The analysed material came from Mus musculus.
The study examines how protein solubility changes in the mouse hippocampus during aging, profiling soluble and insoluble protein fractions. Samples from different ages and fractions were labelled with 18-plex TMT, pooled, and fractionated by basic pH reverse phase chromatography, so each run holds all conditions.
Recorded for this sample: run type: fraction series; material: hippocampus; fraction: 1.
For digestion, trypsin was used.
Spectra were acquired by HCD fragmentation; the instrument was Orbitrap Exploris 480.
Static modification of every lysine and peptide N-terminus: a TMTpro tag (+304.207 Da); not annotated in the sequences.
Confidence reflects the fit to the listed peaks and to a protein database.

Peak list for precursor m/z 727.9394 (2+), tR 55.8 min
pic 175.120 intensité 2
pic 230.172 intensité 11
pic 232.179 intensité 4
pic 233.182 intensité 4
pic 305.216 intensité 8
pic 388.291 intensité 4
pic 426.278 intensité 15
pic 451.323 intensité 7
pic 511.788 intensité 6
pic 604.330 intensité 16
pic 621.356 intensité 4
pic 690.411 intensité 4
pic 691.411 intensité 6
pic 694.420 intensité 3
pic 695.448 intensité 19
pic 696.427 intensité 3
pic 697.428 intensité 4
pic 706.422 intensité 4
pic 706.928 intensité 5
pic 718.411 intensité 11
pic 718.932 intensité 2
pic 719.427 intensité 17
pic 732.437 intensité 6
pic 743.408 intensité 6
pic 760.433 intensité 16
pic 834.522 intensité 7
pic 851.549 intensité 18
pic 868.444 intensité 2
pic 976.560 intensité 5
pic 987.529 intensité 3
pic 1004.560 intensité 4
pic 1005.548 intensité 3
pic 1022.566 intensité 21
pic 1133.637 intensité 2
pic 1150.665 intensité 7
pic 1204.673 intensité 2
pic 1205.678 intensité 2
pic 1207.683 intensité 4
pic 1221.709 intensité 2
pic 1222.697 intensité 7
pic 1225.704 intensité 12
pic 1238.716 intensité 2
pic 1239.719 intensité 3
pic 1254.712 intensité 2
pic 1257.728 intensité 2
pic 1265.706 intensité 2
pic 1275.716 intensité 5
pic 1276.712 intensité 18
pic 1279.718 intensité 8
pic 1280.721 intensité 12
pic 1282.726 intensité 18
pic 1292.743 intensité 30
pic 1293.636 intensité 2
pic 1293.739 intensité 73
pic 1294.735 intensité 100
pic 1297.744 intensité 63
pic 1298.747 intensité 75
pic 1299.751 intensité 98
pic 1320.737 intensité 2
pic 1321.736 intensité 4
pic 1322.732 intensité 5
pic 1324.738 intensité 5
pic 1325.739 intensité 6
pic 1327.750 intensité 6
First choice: PSDRPFK
Chance of being right: 80%
Alternative assignments: none
Neutral mass: 1453.864 Da
Annotated peaks: 305.216 cleaved tag | 426.278 y4^2 | 451.323 y1 | 604.330 b3 | 695.448 y3 | 718.932 precursor-H2O^2 | 719.427 precursor-NH3^2 | 732.437 a4 | 743.408 b4-NH3 | 760.433 b4 | 834.522 y4-NH3 | 851.549 y4 | 976.560 a6 | 987.529 b6-NH3 | 1004.560 b6